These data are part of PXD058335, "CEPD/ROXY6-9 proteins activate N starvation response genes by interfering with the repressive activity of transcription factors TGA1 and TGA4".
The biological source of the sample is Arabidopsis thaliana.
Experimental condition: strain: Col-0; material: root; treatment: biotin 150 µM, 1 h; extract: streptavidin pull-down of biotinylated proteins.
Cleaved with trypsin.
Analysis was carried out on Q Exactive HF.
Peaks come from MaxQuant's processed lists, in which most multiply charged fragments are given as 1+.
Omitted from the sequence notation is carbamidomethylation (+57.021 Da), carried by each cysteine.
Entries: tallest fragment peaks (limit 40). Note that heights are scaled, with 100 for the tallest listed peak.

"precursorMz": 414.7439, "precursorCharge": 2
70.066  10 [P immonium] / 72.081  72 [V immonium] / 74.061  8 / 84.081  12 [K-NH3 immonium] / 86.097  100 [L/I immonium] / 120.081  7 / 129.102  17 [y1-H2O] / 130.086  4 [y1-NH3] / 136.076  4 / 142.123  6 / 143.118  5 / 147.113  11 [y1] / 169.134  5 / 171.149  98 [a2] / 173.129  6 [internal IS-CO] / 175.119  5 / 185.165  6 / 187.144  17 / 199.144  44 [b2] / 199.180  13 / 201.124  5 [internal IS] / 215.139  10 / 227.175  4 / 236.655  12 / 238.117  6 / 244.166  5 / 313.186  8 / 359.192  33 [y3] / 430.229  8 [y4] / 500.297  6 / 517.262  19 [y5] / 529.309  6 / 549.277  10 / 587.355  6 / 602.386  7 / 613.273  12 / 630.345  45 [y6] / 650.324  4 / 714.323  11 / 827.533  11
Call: VVISAPS(fo)K, 85%
Modified residues: formylation on S7
Monoisotopic mass: 827.4753 Da
Precursor mass error: -2.4 ppm
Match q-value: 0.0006
Measured neutral mass: 827.473 Da
Residues the ladder does not order: P6-S7